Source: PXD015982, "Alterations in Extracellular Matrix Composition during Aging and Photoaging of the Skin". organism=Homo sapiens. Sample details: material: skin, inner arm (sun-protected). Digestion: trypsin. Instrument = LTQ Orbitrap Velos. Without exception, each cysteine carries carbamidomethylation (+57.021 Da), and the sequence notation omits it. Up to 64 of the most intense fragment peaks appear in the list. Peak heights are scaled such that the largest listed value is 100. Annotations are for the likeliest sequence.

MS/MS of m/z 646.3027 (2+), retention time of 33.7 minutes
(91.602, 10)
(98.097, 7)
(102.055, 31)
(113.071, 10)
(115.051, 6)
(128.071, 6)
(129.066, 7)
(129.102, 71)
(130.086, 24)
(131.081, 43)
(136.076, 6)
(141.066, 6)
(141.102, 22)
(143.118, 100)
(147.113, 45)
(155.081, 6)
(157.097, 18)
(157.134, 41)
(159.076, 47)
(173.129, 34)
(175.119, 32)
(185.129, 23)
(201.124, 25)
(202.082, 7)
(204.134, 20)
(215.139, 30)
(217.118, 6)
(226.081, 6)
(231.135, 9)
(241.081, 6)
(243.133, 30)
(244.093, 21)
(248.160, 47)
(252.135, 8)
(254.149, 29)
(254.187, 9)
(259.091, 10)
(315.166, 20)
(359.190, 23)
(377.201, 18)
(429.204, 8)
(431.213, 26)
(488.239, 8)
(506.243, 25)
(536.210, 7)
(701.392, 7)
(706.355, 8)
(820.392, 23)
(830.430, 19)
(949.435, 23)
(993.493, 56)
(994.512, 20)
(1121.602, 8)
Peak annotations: no assignments
Suggested sequence: not identified